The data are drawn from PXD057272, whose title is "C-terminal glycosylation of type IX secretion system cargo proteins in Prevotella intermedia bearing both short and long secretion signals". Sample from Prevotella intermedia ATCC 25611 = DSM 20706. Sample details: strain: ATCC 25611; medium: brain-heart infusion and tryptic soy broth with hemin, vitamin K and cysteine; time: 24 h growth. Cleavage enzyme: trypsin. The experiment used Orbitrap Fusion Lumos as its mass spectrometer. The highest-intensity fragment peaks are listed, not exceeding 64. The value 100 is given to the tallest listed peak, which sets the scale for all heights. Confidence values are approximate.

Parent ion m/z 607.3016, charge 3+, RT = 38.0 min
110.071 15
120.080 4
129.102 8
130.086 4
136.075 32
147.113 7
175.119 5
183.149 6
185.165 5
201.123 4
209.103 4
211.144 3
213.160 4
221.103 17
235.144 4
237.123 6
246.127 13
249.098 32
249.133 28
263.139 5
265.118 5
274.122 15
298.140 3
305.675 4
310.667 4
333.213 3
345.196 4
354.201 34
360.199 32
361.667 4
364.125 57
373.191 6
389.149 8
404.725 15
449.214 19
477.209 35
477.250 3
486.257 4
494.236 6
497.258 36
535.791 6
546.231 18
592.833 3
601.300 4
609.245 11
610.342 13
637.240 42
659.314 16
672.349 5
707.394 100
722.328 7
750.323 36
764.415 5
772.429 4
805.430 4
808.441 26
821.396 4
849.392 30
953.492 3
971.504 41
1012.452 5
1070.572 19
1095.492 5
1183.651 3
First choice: [Gln->pyro-Glu]-QHDLC[Carbamidomethyl]IVYTPLHGAGR
Confidence: 99%
Mods: cyclisation to pyroglutamate on the N-terminus and carbamidomethylation on C5; Theoretical neutral mass: 1818.8835 Da; Matched intensity: 89%; Bond coverage: 12 of 15; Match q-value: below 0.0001
Identified fragments: 110.071 (immonium H) | 136.075 (immonium Y) | 175.119 (y1) | 183.149 (int PL-CO) | 185.165 (int IV-CO) | 211.144 (int PL) | 213.160 (int IV) | 221.103 (a2) | 235.144 (int VY-CO) | 237.123 (int YT-CO) | 246.127 (int LC[Carbamidomethyl]-CO) | 249.098 (b2) | 249.133 (y5^2+) | 263.139 (int VY) | 265.118 (int YT) | 274.122 (int LC[Carbamidomethyl]) | 305.675 (y6^2+) | 354.201 (y7^2+) | 360.199 (y4) | 364.125 (b3) | 373.191 (int C[Carbamidomethyl]IV) | 389.149 (int DLC[Carbamidomethyl]) | 404.725 (y8^2+) | 449.214 (a4) | 477.209 (b4) | 477.250 (y9-H2O^2+) | 486.257 (y9^2+) | 497.258 (y5) | 535.791 (y10^2+) | 601.300 (p-H2O^3+) | 609.245 (a5) | 610.342 (y6) | 637.240 (b5) | 672.349 (y12^2+) | 707.394 (y7) | 722.328 (a6) | 750.323 (b6) | 808.441 (y8) | 821.396 (a7) | 849.392 (b7) | 953.492 (y9-H2O) | 971.504 (y9) | 1012.452 (b8) | 1070.572 (y10) | 1095.492 (b9-H2O) | 1183.651 (y11)